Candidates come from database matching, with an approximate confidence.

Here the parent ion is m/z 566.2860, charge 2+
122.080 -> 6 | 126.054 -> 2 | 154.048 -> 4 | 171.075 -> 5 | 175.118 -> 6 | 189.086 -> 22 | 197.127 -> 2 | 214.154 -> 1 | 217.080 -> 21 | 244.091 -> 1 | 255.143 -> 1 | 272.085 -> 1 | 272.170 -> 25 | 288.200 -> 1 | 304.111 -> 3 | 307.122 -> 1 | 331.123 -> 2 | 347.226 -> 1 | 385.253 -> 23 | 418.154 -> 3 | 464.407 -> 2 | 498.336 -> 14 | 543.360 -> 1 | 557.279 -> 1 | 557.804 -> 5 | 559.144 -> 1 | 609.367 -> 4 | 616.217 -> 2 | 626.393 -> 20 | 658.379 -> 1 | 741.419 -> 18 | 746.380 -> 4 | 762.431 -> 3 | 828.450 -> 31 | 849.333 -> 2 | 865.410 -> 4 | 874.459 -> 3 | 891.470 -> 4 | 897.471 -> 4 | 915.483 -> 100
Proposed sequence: SESSDQILPR, 99%
Mods: none; Formula: C46H78N14O19; Calculated monoisotopic mass: 1130.5568 Da; Mass error: +0.6 ppm; Bonds covered: 8 of 9; Measured neutral mass: 1130.557 Da; Order taken from the database: S1-E2
Ions assigned:
m/z 175.118: y1
m/z 272.170: y2
m/z 385.253: y3
m/z 498.336: y4
m/z 626.393: y5
m/z 741.419: y6
m/z 828.450: y7
m/z 915.483: y8
m/z 217.080: b2
m/z 304.111: b3
m/z 255.143: y2-NH3
m/z 609.367: y5-NH3
m/z 897.471: y8-H2O
m/z 616.217: b6-H2O
m/z 189.086: a2
m/z 557.279: precursor-H2O^2+
m/z 244.091: DQ internal
m/z 331.123: SDQ internal
m/z 418.154: SSDQ internal

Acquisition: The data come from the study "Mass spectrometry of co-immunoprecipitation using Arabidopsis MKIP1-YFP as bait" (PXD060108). Sample organism: Arabidopsis thaliana. The sample: strain: Col-0; extract: anti-YFP co-immunoprecipitate. Digestion: trypsin. Data were collected on Q Exactive. Charge deconvolution was applied to those fragments whose charge was readable.